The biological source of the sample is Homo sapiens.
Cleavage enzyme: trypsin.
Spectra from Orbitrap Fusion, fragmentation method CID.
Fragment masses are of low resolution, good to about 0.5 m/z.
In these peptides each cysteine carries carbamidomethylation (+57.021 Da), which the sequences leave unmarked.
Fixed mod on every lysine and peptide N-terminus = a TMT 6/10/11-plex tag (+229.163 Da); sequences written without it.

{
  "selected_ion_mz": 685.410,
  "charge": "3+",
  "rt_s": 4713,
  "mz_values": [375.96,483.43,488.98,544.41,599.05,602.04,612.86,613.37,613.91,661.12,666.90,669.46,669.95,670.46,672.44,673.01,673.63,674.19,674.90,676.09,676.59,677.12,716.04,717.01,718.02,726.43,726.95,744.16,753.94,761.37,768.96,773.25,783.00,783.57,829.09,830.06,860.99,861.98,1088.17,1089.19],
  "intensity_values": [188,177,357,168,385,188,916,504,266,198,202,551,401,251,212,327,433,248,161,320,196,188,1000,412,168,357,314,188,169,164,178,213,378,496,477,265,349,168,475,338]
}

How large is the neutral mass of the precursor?
The calculation (m/z − 1.00728) × 3 returns 2053.208 Da.

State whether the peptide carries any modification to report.
No, nothing to report.

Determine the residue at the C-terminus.
K, that is, lysine.

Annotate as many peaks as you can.
375.96: y1, 483.43: y6^2, 488.98: y2, 544.41: b8^2, 602.04: y3, 612.86: b9^2, 661.12: b10-NH3^2 or b10-H2O^2, 669.46: b10^2, 716.04: y4, 717.01: y4 M+1, 726.43: b11^2, 783.57: b12^2, 829.09: y5, 830.06: y5 M+1, 860.99: b6, 861.98: b6 M+1, 1088.17: b8, 1089.19: b8 M+1

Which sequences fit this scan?
AGQFLDNLHINLLK - 98%

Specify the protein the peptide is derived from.
UDP-glucose:glycoprotein glucosyltransferase 2 (UGGT2, Q9NYU1), residues 94 to 107.